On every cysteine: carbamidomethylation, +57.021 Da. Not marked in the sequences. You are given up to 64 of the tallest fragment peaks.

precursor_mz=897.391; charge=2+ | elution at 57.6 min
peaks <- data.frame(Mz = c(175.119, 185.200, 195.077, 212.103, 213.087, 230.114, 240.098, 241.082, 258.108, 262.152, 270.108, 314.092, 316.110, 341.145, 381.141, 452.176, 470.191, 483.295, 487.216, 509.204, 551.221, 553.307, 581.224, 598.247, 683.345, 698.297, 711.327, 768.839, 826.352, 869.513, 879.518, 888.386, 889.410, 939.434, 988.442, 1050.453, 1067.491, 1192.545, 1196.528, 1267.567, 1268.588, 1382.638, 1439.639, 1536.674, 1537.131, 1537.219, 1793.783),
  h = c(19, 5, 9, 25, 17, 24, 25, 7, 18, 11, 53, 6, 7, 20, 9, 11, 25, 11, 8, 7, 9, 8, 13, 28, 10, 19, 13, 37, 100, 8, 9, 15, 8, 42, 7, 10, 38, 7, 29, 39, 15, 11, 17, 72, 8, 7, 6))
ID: QEPGDAEQIGAFCESR
Confidence in the match: firm
Mods: only the fixed ones
Theoretical neutral mass: 1792.7686 Da
Matched intensity: 73%
Bonds covered: 10 of 15
Source protein: Glutathione peroxidase (gpo, Q1LJ69)
Position in protein: 70-85
Organism: Cupriavidus metallidurans
Observed mass: 1792.767 Da
Peak assignments:
y7	826.352
y14	1536.674
internal-PGD	270.108
y8	939.434
y11	1267.567
y9	1067.491
y14(2+)	768.839
y10	1196.528
b6	598.247
b2-H2O	240.098
internal-PGDAE	470.191
a2	230.114
internal-PGDA	341.145
y5	698.297
y1	175.119
b2	258.108
precursor-H2O(2+)	888.386
b6-NH3	581.224
y2	262.152
y4	551.221
b2-NH3	241.082
b5-H2O	509.204
precursor	1793.783

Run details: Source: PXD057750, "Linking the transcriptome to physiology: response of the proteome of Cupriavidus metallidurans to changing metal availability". Sample species: Cupriavidus metallidurans CH34. Experimental condition: medium: Tris-buffered mineral salt medium with sodium gluconate. Cleavage enzyme: trypsin. Acquired on Orbitrap Exploris 480 with HCD.